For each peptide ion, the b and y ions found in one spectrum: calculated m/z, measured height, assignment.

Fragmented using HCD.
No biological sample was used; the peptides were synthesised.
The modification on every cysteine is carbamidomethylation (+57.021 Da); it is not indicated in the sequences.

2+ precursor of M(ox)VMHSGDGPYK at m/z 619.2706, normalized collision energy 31
BEGIN PEAKS
147.113, 59 y1
247.111, 56 b2
378.152, 35 b3
407.229, 7 y3
430.698, 41 y8²⁺
464.250, 100 y4
496.219, 43 y9²⁺
515.211, 21 b4
636.299, 23 y6
723.331, 74 y7
774.291, 37 b7
831.312, 26 b8
860.390, 84 y8
991.430, 82 y9
1091.428, 8 b10
END PEAKS

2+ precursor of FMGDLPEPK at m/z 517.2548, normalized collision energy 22
BEGIN PEAKS
147.113, 3 y1
244.166, 7 y2
279.116, 29 b2
336.138, 3 b3
443.721, 4 y8²⁺
451.165, 3 b4
470.261, 11 y4
564.249, 4 b5
583.345, 8 y5
661.301, 1 b6
698.372, 4 y6
755.393, 100 y7
790.344, 2 b7
886.434, 13 y8
END PEAKS

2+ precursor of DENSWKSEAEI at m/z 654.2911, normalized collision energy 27
BEGIN PEAKS
132.102, 100 y1
245.077, 81 b2
261.145, 20 y2
332.182, 8 y3
359.120, 31 b3
446.152, 33 b4
461.224, 2 y4
488.704, 9 b8²⁺
524.223, 18 b9²⁺
532.256, 4 y9²⁺
548.256, 3 y5
588.744, 16 b10²⁺
632.231, 15 b5
676.351, 36 y6
760.326, 4 b6
847.358, 10 b7
862.430, 37 y7
949.463, 31 y8
976.401, 34 b8
1047.438, 68 b9
1063.505, 31 y9
1176.480, 60 b10
END PEAKS

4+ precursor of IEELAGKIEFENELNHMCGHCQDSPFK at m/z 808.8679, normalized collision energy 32
BEGIN PEAKS
147.113, 17 y1
243.134, 100 b2
294.181, 13 y2
372.177, 49 b3
391.234, 25 y3
478.266, 46 y4
485.261, 7 b4
501.869, 4 y12³⁺
556.298, 4 b5
593.293, 10 y5
630.330, 5 b11²⁺
741.414, 8 b7
752.300, 10 y12²⁺
865.863, 14 y14²⁺
881.382, 15 y7
893.058, 7 y22³⁺
916.737, 7 y23³⁺
954.432, 5 y24³⁺
987.406, 14 y16²⁺
997.446, 11 y25³⁺
1051.927, 8 y17²⁺
1125.462, 10 y18²⁺
1189.983, 13 y19²⁺
1235.493, 14 y10
1246.525, 9 y20²⁺
1366.534, 9 y11
1374.602, 6 y23²⁺
END PEAKS

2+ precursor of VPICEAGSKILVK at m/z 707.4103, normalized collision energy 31
BEGIN PEAKS
147.113, 17 y1
197.128, 24 b2
246.181, 15 y2
310.213, 6 b3
359.265, 9 y3
470.243, 5 b4
472.349, 3 y4
528.281, 8 b10²⁺
552.808, 14 y10²⁺
584.823, 7 b11²⁺
599.286, 5 b5
600.444, 2 y5
609.350, 11 y11²⁺
634.358, 5 b12²⁺
657.876, 100 y12²⁺
670.323, 5 b6
687.476, 2 y6
727.344, 2 b7
744.498, 12 y7
814.376, 3 b8
815.535, 17 y8
942.471, 6 b9
944.578, 12 y9
1055.555, 7 b10
1104.608, 37 y10
1168.639, 9 b11
1217.692, 16 y11
1267.708, 3 b12
1314.745, 2 y12
END PEAKS